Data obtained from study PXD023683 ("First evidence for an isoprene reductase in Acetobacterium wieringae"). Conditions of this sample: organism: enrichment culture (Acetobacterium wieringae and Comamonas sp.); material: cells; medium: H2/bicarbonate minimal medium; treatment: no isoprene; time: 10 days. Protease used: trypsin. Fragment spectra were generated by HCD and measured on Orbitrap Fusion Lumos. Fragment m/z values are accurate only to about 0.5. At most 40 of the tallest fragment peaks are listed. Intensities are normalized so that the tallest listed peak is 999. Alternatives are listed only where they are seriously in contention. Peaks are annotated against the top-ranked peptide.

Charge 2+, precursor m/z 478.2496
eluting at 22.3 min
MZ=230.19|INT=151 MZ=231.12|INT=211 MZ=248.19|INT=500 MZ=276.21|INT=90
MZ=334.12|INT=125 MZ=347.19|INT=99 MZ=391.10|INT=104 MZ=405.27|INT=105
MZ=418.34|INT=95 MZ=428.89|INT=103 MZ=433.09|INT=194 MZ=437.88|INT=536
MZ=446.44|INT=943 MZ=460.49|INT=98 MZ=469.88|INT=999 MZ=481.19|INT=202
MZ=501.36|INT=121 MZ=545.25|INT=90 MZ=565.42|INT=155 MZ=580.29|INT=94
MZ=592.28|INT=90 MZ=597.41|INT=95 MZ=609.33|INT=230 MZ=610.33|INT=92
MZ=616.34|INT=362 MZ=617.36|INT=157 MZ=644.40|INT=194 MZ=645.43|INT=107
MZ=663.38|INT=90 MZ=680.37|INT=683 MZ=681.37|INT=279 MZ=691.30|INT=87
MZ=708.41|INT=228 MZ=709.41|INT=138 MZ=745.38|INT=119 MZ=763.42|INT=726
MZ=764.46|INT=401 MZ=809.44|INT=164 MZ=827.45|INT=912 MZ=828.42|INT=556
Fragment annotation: y3 +VTK at 347.19 | y4 +A at 418.34 | y5 +M(ox) at 565.42 | y6 +D at 680.37 | y7 +F at 827.45 | b2 +KF at 276.21 | b3 +D at 391.10 | b5 +M(ox)A at 609.33 | b6 +V at 708.41 | b7 +T at 809.44 | y2-18 at 230.19 | y6-17 at 663.38 | b5-17 at 592.28 | b6-17 at 691.30 | y2 or a2 at 248.19 | b7(2+) or y7-18(2+) at 405.27 | b5 isotope at 610.33 | y6 isotope at 681.37 | b6 isotope at 709.41 | y7 isotope at 828.42
Suggested sequence: KFDM(ox)AVTK (0.99)
Modifications: oxidation on M4
Elemental formula: C42H70N10O13S
Theoretical neutral mass: 954.4845 Da
Error: +0.2 ppm
Share of listed intensity explained: 45%
Bonds covered: 7 of 7
Measured neutral mass: 954.485 Da
Stretches of unproven order: none